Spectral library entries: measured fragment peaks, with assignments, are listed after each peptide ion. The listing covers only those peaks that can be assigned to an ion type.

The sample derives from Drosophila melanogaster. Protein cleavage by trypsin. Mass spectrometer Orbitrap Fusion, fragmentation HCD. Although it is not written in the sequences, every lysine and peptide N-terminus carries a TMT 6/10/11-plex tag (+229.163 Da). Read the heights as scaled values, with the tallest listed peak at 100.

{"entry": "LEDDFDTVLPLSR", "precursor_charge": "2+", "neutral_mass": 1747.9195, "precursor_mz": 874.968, "mz": [120.081,158.092,175.119,183.149,211.144,230.170,245.124,262.151,298.176,315.259,343.254,358.208,444.301,455.261,568.345,585.372,587.323,684.441,702.350,767.477,785.488,849.419,865.963,900.515,964.446,1047.484,1047.582,1065.493,1136.567,1146.549,1162.609,1164.561,1277.641,1406.680], "intensity": [8,7,33,12,12,100,9,13,6,21,24,4,6,28,6,11,31,6,46,4,70,11,8,6,53,17,32,31,8,11,25,21,22,11], "label": ["Imm-F","y1-NH3","y1","int. LP-CO","int. LP","intact tag","y2-NH3","y2","int. PLS","a1","b1","y3-NH3","a2","y4-NH3","y5-NH3","y5","b3","y6","b4","y7-H2O","y7","b5","precursor-H2O^2+","y8","b6","b7-H2O","y9","b7","a8","b8-H2O","y10","b8","b9","y12"]}
ID confidence: 99%

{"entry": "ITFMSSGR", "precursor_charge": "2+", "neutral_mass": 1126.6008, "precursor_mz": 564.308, "mz": [120.081,158.092,175.119,215.114,230.170,302.146,315.259,343.254,389.178,406.204,444.302,537.245,555.303,591.370,684.313,722.411,785.361,791.432,809.443,896.475], "intensity": [6,14,20,7,100,6,17,18,5,5,17,6,27,28,9,17,34,5,13,5], "label": ["Imm-F","y1-NH3","y1","y2-NH3","intact tag","y3-NH3","a1","b1","y4-NH3","y4","b2","y5","precursor-H2O^2+","b3","y6","b4","y7","b5-H2O","b5","b6"]}
ID confidence: 99%